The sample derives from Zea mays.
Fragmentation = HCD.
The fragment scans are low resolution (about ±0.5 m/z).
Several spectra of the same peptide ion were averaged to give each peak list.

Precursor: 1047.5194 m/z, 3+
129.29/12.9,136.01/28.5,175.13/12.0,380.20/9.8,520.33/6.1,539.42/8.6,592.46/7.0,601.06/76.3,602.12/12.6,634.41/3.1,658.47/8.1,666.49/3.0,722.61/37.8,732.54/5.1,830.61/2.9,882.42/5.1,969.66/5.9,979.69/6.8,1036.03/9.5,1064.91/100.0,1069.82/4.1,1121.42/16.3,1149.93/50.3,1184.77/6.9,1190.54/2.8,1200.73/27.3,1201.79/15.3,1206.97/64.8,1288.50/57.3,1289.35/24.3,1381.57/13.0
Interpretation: ESYWYNGIGNVVTVDQDPNTRYPVVVR (99%)
Matched intensity: 84%
Cleavages seen: 13 of 26
Order not fixed by the main ion series: E1-Y3, N10-V14, P18-R21, Y22-V26
Annotated peaks: 136.01 is imm(Y) | 175.13 is y1 | 380.20 is b3 | 520.33 is y13^3+ | 601.06 is y10^2+ | 658.47 is y11^2+ | 722.61 is y12^2+ | 732.54 is y6 | 882.42 is b7-18 | 1036.03 is y18^2+ | 1064.91 is y19^2+ | 1121.42 is y20^2+ | 1149.93 is y21^2+ | 1200.73 is y10 | 1201.79 is y10 iso1 | 1206.97 is y22^2+ | 1288.50 is y23^2+ | 1381.57 is y24^2+